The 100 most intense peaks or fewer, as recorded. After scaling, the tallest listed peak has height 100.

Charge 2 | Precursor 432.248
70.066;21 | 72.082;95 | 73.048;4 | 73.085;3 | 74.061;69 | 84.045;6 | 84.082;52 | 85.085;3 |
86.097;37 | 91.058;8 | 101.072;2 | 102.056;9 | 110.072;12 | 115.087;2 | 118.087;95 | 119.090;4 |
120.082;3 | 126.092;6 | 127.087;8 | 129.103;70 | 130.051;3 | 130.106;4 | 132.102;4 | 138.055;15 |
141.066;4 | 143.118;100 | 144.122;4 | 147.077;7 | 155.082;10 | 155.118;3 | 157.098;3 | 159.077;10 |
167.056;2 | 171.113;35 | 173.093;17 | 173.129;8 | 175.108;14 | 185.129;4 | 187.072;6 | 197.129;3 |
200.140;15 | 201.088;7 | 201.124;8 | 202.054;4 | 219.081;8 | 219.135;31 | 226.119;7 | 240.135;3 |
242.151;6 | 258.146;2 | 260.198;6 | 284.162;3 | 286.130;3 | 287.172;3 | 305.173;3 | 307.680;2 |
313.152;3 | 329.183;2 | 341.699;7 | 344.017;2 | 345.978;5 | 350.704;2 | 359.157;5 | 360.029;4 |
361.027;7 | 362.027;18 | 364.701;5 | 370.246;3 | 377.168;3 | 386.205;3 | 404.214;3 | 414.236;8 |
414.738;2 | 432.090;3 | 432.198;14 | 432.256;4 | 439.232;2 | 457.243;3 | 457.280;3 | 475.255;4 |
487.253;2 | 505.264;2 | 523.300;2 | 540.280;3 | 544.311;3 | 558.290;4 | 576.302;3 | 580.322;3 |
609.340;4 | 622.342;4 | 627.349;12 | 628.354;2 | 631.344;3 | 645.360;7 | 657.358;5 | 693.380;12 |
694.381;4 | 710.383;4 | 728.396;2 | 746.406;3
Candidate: GLAKSSTTV
Confidence in the match: secure
Mods: none
Formula: C36H66N10O14
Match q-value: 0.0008
Stretches of unproven order: G1-L2
Fragment matches: 118.087: y1, 219.135: y2, 622.342: y6, 693.380: y7, 171.113: b2, 242.151: b3, 370.246: b4, 457.280: b5, 544.311: b6, 645.360: b7, 746.406: b8, 201.124: y2-H2O, 627.349: b7-H2O, 728.396: b8-H2O, 364.701: b8-H2O 2+, 143.118: a2, 185.129: internal LA, 200.140: internal AK, 287.172: internal AKS, 377.168: internal SSTT, 404.214: internal KSST, 72.082: V immonium, 74.061: T immonium, 84.082: K-NH3 immonium, 86.097: L/I immonium, 73.085: V immonium isotope, 85.085: K-NH3 immonium isotope, 119.090: y1 isotope, 144.122: a2 isotope, 628.354: b7-H2O isotope, 694.381: y7 isotope

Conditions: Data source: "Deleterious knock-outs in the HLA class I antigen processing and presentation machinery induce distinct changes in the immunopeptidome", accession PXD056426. Species sampled: Homo sapiens. Conditions of this sample: strain: HAP1; material: cultured cells; extract: HLA class I immunopeptides (W6/32 immunoprecipitation). Was there a digestion step? No, the peptides were measured without protease treatment. Spectra were acquired by HCD fragmentation; the instrument was Q Exactive HF.